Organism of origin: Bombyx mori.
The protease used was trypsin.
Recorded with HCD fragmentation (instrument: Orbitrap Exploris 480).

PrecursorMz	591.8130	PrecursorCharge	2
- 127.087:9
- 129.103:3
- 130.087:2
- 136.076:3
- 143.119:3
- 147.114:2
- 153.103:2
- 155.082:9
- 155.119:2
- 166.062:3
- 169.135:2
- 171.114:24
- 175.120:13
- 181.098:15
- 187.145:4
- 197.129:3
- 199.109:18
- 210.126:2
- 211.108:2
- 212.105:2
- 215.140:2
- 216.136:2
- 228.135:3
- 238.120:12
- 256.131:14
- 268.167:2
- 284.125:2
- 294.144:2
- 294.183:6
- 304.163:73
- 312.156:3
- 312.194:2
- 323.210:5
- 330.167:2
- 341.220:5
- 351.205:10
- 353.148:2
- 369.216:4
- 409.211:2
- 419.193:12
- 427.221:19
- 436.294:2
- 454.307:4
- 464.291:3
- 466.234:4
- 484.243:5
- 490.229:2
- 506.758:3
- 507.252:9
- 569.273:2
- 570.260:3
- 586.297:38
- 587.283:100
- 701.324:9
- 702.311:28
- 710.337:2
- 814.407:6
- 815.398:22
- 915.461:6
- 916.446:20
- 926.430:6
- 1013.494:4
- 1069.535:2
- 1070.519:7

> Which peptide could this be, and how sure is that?
LGPTLDPANER
Match probability: 0.99

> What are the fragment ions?
175.12 (y1 +R), 304.16 (y2 +E), 586.30 (y5 +PAN), 701.32 (y6 +D), 814.41 (y7 +L), 915.46 (y8 +T), 506.76 (y9++ +P), 1069.54 (y10 +G), 171.11 (b2 +LG), 268.17 (b3 +P), 369.22 (b4 +T), 569.27 (y5-NH3), 153.10 (b2-H2O), 351.21 (b4-H2O), 464.29 (b5-H2O), 143.12 (a2), 341.22 (a4), 238.12 (internal GPT-H2O), 256.13 (internal GPT), 284.13 (internal DPA), 294.18 (internal PTL-H2O), 312.16 (internal TLD-H2O), 312.19 (internal PTL), 330.17 (internal TLD), 427.22 (internal PTLD)

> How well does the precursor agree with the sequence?
theoretical_mz=591.8093; error=+6.2 ppm.